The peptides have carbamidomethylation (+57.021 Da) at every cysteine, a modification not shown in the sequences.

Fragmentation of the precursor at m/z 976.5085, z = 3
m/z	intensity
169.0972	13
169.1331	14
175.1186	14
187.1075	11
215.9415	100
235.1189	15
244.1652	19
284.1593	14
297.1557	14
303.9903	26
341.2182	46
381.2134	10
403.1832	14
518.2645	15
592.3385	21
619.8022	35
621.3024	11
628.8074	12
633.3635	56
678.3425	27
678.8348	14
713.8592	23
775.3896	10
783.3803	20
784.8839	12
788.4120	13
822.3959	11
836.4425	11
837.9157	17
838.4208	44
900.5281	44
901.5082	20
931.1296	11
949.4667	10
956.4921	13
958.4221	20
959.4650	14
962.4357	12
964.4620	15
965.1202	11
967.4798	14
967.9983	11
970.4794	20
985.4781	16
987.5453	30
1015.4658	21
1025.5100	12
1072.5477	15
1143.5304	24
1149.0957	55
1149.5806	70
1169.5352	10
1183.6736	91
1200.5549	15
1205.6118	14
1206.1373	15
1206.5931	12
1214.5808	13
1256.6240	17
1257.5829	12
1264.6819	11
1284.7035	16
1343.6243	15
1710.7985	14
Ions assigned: 169.0972 [b2-H2O], 187.1075 [b2], 284.1593 [internal-SPV], 297.1557 [internal-PAQ], 381.2134 [internal-PSPV], 403.1832 [b4], 592.3385 [y11^2], 633.3635 [y5], 783.3803 [b8], 900.5281 [y8], 967.4798 [b10-H2O], 985.4781 [b10], 987.5453 [y9], 1183.6736 [y11], 1200.5549 [b12], 1206.1373 [y23-NH3^2], 1284.7035 [y12]
Best hit: VSESPSPVTTNTPAQFTPVSPAVPEFLK
Reliability: probable, 90%
Share of listed intensity explained: 30%

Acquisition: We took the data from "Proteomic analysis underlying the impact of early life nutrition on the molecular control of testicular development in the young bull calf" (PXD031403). This sample is of Bos taurus origin. Recorded for this sample: material: testes parenchyma. Protease used: trypsin. Spectra were recorded on Q Exactive using HCD fragmentation.